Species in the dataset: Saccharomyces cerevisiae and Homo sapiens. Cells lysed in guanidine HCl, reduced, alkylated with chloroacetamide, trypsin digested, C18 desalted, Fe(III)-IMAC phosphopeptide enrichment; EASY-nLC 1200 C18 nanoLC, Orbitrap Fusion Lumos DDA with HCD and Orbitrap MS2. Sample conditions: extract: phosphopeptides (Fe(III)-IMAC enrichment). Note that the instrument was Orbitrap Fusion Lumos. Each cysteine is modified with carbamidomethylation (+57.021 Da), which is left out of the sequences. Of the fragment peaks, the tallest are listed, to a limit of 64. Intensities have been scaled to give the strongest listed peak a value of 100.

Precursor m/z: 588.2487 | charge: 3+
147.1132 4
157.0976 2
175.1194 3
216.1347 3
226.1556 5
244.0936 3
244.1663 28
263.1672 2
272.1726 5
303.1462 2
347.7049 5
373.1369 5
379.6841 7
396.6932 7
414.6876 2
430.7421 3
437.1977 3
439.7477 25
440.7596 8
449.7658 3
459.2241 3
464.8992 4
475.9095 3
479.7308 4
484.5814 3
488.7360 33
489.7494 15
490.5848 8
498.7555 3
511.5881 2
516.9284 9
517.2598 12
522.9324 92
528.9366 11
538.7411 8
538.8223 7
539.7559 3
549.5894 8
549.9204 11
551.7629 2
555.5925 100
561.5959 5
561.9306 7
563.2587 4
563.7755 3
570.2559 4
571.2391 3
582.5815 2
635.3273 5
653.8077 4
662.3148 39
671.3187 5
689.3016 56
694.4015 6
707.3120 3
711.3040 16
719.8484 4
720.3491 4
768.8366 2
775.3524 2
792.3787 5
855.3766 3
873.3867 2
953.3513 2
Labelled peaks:
m/z 147.1132: y1 +K
m/z 244.1663: y2 +P
m/z 792.3787: y6
m/z 396.6932: y6 2+
m/z 488.7360: y8 2+ +PS
m/z 563.2587: b4
m/z 226.1556: y2-H2O
m/z 157.0976: y3-H3PO4 2+
m/z 694.4015: y6-H3PO4
m/z 775.3524: y6-NH3
m/z 347.7049: y6-H3PO4 2+
m/z 439.7477: y8-H3PO4 2+
m/z 479.7308: y8-H2O 2+
m/z 551.7629: y10-H3PO4 2+
m/z 303.1462: b2-NH3
m/z 689.3016: b6-H3PO4
m/z 873.3867: b8-H3PO4
m/z 953.3513: b8-H2O
m/z 437.1977: b8-H3PO4 2+
m/z 563.7755: b10-H3PO4 2+
m/z 711.3040: b12-H3PO4 2+
m/z 555.5925: p-H3PO4 3+
m/z 244.0936: int. NE
Putative peptide: YRNEGS(ph)PSPRQS(ph)PK (confidence 80%); YRNEGSPS(ph)PRQS(ph)PK (confidence 20%)